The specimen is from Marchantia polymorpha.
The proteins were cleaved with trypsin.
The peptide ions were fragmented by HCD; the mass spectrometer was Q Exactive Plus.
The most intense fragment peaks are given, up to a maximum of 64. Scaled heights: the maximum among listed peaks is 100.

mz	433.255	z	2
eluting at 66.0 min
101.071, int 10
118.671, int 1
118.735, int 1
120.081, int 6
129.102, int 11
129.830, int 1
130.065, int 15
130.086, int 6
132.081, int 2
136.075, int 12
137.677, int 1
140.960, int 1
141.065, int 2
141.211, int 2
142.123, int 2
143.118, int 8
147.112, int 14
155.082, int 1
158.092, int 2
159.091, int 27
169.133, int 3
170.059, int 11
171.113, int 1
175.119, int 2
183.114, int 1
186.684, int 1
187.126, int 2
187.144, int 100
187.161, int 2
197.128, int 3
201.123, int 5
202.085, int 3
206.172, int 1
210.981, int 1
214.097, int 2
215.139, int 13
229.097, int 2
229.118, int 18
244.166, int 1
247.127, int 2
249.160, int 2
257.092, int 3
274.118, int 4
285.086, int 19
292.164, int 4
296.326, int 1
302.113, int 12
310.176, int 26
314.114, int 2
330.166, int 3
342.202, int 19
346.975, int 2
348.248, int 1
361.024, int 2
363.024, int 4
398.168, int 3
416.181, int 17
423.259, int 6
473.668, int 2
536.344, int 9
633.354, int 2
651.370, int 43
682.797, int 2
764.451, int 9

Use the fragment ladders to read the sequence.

Since the precursor at m/z 433.255 has charge 2+, its neutral mass is 864.495 Da.

y series, C-terminal residue first, counted from water plus a proton (19.018):
y1 147.112: +128.094 = K
y2 310.176: +163.064 = Y
y3 423.259: +113.083 = L/I
y4 536.344: +113.085 = L/I
y5 651.370: +115.026 = D
y6 764.451: +113.081 = L/I
Beyond the last y ion, up to the whole peptide (MH+): 101.05 = T

b-ion ladder, read starting at the N-terminus, from a single proton (1.007):
b2 215.139: +214.132 = maybe L/I + T; order not shown
b3 330.166: +115.027 = D

Peptide match TLDLLYK; calc. mass 864.496 Da. These steps cannot tell L from I.

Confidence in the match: 0.99
Ions assigned: [(147.112, "y1+"), (310.176, "y2+"), (423.259, "y3+"), (536.344, "y4+"), (651.370, "y5+"), (764.451, "y6+"), (215.139, "b2+"), (330.166, "b3+"), (129.102, "y1-H2O+"), (130.086, "y1-NH3+"), (292.164, "y2-H2O+"), (633.354, "y5-H2O+"), (197.128, "b2-H2O+"), (187.144, "a2+"), (201.123, "internal LD-CO"), (229.118, "internal LD"), (342.202, "internal LDL"), (136.075, "imm. Y")]